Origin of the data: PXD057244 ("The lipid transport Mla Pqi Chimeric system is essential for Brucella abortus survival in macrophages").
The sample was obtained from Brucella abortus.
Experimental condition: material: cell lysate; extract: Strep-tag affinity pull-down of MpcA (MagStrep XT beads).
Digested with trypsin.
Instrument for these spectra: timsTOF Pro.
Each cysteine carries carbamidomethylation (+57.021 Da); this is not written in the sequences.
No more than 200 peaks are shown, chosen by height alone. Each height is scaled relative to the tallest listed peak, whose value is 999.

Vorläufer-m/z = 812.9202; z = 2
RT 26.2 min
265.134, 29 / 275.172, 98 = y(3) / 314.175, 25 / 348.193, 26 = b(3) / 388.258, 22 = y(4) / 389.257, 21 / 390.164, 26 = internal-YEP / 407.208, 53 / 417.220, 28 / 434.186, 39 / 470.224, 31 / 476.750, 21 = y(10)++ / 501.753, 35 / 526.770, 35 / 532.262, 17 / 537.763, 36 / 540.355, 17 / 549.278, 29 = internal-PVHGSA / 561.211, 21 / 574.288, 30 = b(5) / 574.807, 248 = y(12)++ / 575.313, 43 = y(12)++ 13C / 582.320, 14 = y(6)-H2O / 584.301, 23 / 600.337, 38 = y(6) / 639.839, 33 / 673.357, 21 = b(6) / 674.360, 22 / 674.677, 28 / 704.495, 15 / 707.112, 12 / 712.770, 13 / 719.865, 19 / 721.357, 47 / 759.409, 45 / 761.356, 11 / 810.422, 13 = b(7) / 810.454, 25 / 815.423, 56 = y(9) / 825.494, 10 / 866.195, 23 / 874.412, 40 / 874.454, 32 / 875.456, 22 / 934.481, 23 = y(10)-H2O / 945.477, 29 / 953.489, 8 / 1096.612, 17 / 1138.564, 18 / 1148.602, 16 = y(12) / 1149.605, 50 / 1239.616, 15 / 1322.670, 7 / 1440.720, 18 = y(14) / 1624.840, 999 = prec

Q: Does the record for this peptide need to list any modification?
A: No.

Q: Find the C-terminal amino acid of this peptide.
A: Lysine (K).

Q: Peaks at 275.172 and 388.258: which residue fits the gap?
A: Peak-to-peak difference 113.086; matches leucine or isoleucine (L/I), residue mass 113.084.

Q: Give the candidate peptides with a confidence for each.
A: ALYEPVHGSAPDIAGK - firm

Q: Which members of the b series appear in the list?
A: b3, b5, b6 and b7.

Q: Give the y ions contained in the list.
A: y3, y4, y6, y9, y10, y12 and y14.

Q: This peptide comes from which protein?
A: 3-isopropylmalate dehydrogenase (leuB, Q579B1), residues 283 to 298.